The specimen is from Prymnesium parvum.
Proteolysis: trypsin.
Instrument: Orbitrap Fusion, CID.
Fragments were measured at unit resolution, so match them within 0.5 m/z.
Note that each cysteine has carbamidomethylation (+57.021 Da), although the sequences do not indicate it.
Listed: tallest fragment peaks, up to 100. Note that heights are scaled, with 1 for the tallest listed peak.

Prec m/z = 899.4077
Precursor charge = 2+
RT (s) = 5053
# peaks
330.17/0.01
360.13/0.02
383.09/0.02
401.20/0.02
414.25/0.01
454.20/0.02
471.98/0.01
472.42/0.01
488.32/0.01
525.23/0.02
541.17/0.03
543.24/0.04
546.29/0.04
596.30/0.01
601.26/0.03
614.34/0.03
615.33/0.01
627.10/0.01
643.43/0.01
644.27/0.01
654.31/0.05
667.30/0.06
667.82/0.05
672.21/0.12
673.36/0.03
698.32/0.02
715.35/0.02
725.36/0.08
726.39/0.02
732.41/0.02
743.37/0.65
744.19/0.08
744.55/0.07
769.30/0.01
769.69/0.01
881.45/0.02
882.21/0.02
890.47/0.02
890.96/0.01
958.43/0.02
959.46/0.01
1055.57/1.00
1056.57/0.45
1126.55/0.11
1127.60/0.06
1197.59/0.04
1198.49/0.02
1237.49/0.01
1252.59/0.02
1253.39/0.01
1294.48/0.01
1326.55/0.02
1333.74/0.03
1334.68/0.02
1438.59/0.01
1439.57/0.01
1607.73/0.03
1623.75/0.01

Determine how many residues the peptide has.
The peptide is 17 residues long.

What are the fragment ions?
546.29 (y5) | 732.41 (y6) | 1055.57 (y9) | 1126.55 (y10) | 1197.59 (y11) | 401.20 (b4) | 601.26 (b6) | 672.21 (b7) | 743.37 (b8) | 1252.59 (b12) | 1438.59 (b13) | 1623.75 (b16) | 454.20 (b5-H2O) | 654.31 (b7-H2O) | 725.36 (b8-H2O) | 890.47 (prec-H2O++) | 673.36 (b7 iso1) | 726.39 (b8-H2O iso1) | 744.19 (b8 iso1) | 1056.57 (y9 iso1) | 1127.60 (y10 iso1) | 1198.49 (y11 iso1)

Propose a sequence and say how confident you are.
AAEEAEAAPPEWWGGAR
Certainty: 0.99
Also possible: none found